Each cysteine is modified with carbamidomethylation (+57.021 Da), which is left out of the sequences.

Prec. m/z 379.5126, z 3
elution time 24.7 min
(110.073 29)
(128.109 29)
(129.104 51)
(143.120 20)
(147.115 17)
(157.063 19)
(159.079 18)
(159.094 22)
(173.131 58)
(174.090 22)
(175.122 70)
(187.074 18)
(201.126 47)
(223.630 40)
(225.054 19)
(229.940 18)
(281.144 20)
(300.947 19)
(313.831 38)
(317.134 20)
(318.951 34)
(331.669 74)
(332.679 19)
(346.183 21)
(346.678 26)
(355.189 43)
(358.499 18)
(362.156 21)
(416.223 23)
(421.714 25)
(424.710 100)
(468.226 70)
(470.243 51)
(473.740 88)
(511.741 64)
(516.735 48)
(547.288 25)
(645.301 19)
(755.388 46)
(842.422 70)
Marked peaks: 175.122 [y1] | 223.630 [y3++] | 281.144 [y4++] | 331.669 [y5++] | 424.710 [y6++] | 468.226 [y7++] | 511.741 [y8++] | 645.301 [y5-NH3] | 174.090 [a2] | 159.094 [W immonium]
Best hit: NSSWTDRDR [99%]
Calculated mass: 1135.5006 Da
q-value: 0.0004
Precursor neutral mass: 1135.516 Da
Residues whose order the peaks leave open: R7-D8

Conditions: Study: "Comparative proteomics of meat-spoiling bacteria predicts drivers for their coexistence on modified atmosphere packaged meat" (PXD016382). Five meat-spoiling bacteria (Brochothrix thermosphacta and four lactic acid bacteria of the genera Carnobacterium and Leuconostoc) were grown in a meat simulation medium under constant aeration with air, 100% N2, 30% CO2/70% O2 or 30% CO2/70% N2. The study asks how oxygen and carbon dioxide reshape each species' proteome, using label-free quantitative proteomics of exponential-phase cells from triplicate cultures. Sample conditions: material: bacterial cells; medium: meat simulation medium; time: exponential growth phase. Protein digestion was performed with trypsin. The mass spectrometer used was Q Exactive HF-X, with HCD as the fragmentation method.